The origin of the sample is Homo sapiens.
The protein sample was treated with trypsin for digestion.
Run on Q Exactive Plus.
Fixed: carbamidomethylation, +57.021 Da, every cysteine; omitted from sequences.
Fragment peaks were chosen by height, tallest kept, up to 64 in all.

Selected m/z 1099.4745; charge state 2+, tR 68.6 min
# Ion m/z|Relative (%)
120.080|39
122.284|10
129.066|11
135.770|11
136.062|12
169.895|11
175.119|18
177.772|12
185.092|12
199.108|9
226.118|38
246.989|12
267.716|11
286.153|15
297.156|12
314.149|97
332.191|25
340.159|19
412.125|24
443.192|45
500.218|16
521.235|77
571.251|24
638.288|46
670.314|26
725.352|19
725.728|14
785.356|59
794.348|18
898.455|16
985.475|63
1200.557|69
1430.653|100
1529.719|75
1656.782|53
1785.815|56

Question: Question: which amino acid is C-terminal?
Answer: The residue is arginine (R).

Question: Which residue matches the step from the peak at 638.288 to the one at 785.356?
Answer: The separation is 147.068, consistent with phenylalanine (F) at residue mass 147.068.

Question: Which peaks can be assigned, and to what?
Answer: 120.080 [imm. F] | 129.066 [internal-GA] | 175.119 [y1] | 314.149 [b3-98] | 412.125 [b3] | 443.192 [b4-98] | 500.218 [b5-98] | 571.251 [b6-98] | 638.288 [y5] | 670.314 [b7-98] | 785.356 [y6] | 985.475 [y8] | 1200.557 [y10] | 1430.653 [y12] | 1529.719 [y13]

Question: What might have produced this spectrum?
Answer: S[Phospho]PFEGAVTESQSLFSDNFR
Confidence: 99%

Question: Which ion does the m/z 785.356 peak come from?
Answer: Peak m/z 785.356 -> y6: the last 6 residues (FSDNFR), charge 1+.

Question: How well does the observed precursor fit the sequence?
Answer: Error in ppm: -0.9 (calculated m/z 1099.4755).

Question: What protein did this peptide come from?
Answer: CCR4-NOT transcription complex subunit 4 (CNOT4, O95628), residues 324 to 342.